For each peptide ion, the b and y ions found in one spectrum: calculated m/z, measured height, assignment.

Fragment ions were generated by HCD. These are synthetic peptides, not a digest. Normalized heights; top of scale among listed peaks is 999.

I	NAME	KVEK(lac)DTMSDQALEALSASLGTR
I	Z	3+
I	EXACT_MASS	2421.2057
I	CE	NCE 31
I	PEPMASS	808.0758
|mz|abundance|label|
|---:|---:|---:|
|175.119|435|y1|
|276.167|156|y2|
|333.188|335|y3|
|357.213|88|b3|
|446.272|153|y4|
|452.726|9|b7^2|
|496.242|63|b8^2|
|533.304|289|y5|
|553.755|139|b9^2|
|557.329|83|b4|
|559.314|9|y11^2|
|604.341|632|y6|
|617.785|204|b10^2|
|653.303|637|b11^2|
|658.862|4|y13^2|
|672.356|109|b5|
|691.373|999|y7|
|709.845|87|b12^2|
|773.404|69|b6|
|774.367|108|b13^2|
|804.457|467|y8|
|809.885|73|b14^2|
|875.495|574|y9|
|904.444|308|b7|
|909.943|12|b16^2|
|933.449|6|y18^2|
|945.462|3|b17^2|
|991.477|87|b8|
|1004.537|519|y10|
|1033.507|62|y19^2|
|1045.520|12|b19^2|
|1098.028|20|y20^2|
|1106.503|138|b9|
|1117.621|138|y11|
|1124.554|57|b21^2|
|1188.658|38|y12|
|1234.562|71|b10|
|1305.599|251|b11|
|1316.717|9|y13|
|1418.683|22|b12|
|1518.776|4|y15|
|1649.816|2|y16|

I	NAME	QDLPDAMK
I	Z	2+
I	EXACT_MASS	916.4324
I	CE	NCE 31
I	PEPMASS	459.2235
|mz|abundance|label|
|---:|---:|---:|
|147.113|745|y1|
|244.093|245|b2|
|278.153|86|y2|
|281.139|476|y5^2|
|337.681|42|y6^2|
|349.190|438|y3|
|357.177|103|b3|
|395.194|22|y7^2|
|464.217|267|y4|
|561.270|999|y5|
|640.294|16|b6|
|674.354|348|y6|
|771.334|36|b7|
|789.381|71|y7|

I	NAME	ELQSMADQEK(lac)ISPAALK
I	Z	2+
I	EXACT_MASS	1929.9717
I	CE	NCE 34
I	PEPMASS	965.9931
|mz|abundance|label|
|---:|---:|---:|
|147.113|274|y1|
|243.134|174|b2|
|260.197|271|y2|
|371.193|146|b3|
|458.225|356|b4|
|499.324|903|y5|
|586.356|999|y6|
|699.440|196|y7|
|899.556|239|y8|
|1028.599|232|y9|
|1156.657|157|y10|
|1271.684|512|y11|
|1342.721|540|y12|
|1473.762|290|y13|
|1560.794|265|y14|